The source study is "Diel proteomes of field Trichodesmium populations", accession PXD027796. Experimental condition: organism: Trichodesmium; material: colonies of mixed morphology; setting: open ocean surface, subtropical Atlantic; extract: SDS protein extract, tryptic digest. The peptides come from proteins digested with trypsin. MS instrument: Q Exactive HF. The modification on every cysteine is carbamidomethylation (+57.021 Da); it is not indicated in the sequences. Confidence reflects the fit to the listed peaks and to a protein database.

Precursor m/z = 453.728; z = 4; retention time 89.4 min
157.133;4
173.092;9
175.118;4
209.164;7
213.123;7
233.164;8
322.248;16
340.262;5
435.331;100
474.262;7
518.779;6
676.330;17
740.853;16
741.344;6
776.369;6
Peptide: FLAEEADRKYDEVAR (90%)
Modifications: none
Formula: C79H122N22O27
Monoisotopic mass: 1810.8850 Da
Stretches of unproven order: F1-L2, E5-D7, R8-D11, E12-A14
What each peak is: y1 (175.118); y4 (474.262); y8(2+) (518.779); y11(2+) (676.330); y12(2+) (740.853); y13(2+) (776.369); a2 (233.164)